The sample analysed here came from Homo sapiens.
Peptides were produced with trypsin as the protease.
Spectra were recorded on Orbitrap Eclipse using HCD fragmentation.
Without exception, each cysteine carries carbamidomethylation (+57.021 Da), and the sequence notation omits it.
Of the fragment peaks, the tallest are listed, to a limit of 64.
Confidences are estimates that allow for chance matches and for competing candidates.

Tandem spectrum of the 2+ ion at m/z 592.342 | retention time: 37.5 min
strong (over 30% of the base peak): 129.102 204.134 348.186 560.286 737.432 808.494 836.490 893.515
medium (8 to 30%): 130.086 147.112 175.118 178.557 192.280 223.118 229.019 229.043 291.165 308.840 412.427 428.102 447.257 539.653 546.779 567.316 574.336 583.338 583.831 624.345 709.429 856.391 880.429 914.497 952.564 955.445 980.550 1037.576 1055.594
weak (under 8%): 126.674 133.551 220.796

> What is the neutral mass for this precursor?
Computed: 1182.669 Da. Method: (m/z − 1.00728) × 2.

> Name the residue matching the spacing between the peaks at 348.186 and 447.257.
Gap of 99.071 observed, consistent with residue mass 99.068 for valine (V).

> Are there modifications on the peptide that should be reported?
Negative.

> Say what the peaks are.
147.112 y1 +K
204.134 y2 +G
291.165 y3 +S
348.186 y4 +G
447.257 y5 +V
914.497 y10
567.316 b5
624.345 b6 +G
737.432 b7 +L
836.490 b8 +V
893.515 b9 +G
980.550 b10 +S
1037.576 b11 +G
129.102 y1-H2O
130.086 y1-NH3
709.429 a7
583.338 precursor-H2O++
583.831 precursor-NH3++

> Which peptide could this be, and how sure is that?
RLPAEGLVGSGK, 0.99

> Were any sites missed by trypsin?
1, located after R1.

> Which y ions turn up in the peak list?
y1, y2, y3, y4, y5 and y10.

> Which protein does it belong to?
SH2 domain-containing protein 5 (SH2D5, Q6ZV89), residues 200 to 211.

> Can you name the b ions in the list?
b5, b6, b7, b8, b9, b10 and b11.